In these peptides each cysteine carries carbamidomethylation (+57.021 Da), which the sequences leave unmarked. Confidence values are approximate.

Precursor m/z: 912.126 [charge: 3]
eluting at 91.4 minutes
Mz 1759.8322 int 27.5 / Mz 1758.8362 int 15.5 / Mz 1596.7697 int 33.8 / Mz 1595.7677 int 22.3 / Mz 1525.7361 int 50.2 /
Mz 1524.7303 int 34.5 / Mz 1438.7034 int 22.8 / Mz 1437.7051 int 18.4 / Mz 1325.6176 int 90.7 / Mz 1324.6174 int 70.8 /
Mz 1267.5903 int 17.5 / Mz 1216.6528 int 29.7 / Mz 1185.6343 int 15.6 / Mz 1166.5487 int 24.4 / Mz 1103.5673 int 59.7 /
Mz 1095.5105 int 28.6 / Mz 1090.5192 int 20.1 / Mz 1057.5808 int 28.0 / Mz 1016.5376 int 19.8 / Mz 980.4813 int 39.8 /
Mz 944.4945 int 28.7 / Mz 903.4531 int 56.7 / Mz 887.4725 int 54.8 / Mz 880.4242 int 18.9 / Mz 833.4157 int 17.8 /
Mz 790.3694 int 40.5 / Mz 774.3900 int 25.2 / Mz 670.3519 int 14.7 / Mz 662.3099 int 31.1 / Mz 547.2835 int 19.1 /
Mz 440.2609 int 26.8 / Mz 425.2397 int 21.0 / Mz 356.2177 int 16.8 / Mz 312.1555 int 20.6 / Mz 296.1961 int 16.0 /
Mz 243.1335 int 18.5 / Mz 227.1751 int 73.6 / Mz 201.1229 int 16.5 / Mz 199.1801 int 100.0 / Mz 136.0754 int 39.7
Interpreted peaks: y4 at 440.2609 | y6 +TE at 670.3519 | y7 +Y at 833.4157 | y8 +F at 980.4813 | y9 +D at 1095.5105 | y10 +A at 1166.5487 | y11 +T at 1267.5903 | y12 +G at 1324.6174 | y13 +L at 1437.7051 | y14 +S at 1524.7303 | y15 +A at 1595.7677 | y16 +Y at 1758.8362 | b2 +LL at 227.1751 | b3 +E at 356.2177 | b4-H2O at 425.2397 | a2 at 199.1801 | int. SL at 201.1229 | int. LE at 243.1335 | Y immonium at 136.0754 | y12 isotope at 1325.6176 | y13 isotope at 1438.7034 | y14 isotope at 1525.7361 | y15 isotope at 1596.7697 | y16 isotope at 1759.8322
Proposed peptide: LLESLGYSLYASLGTADFYTEHGVK
Estimated probability: 99%
Formula: C126H188N28O40; Explained intensity: 63%; Bond coverage: 14 of 24; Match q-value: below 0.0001; From protein: Multifunctional protein CAD (CAD, P27708); Precursor neutral mass: 2733.356 Da; Order not fixed by the main ion series: S4-L9, T20-E21, H22-K25

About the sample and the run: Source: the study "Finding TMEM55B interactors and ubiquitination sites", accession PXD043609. The sample was sourced from Homo sapiens. The proteins underwent trypsin digestion. Data were collected with HCD fragmentation on Orbitrap Fusion Lumos.